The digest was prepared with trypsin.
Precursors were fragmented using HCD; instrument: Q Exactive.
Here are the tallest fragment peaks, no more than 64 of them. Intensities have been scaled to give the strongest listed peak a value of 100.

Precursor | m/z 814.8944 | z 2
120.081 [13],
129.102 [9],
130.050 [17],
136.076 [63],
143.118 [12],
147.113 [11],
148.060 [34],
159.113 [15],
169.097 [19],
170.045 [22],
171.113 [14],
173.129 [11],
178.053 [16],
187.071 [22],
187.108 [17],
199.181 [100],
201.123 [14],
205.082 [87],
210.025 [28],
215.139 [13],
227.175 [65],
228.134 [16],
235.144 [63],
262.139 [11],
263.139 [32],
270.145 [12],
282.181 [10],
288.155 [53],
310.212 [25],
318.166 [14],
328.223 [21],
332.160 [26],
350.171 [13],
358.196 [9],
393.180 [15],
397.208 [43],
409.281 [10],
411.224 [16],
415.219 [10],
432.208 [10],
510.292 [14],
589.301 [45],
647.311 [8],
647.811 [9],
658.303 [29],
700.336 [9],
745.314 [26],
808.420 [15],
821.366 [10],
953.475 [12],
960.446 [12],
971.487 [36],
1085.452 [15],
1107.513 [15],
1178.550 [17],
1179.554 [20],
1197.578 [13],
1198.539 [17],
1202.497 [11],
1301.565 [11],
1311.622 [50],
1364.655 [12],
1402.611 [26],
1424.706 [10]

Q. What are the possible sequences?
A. ILTVEDHYPEGGLGE
Chance of being right: 0.99

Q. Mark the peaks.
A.
199.18: a2
205.08: y2
227.18: b2
136.08: imm(Y)
1311.62: b12
971.49: b8
148.06: y1
658.30: y7
1402.61: y13
310.21: b3-H2O
187.07: y2-H2O
328.22: b3
130.05: y1-H2O
228.13: internal GGL
808.42: b7
171.11: internal GL
201.12: internal TV
318.17: y3
215.14: internal LT
1197.58: b10
953.48: b8-H2O
143.12: internal GL-CO
173.13: internal TV-CO
1301.57: y12
1202.50: y11
821.37: y8
409.28: b4-H2O
1424.71: b13
432.21: y5
647.81: b12-H2O²⁺ isotope
647.31: b12-H2O²⁺

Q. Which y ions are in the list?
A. y1, y2, y3, y5, y7, y8, y11, y12 and y13.

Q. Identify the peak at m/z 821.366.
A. m/z 821.366: y8, the last 8 residues (YPEGGLGE), charge 1+.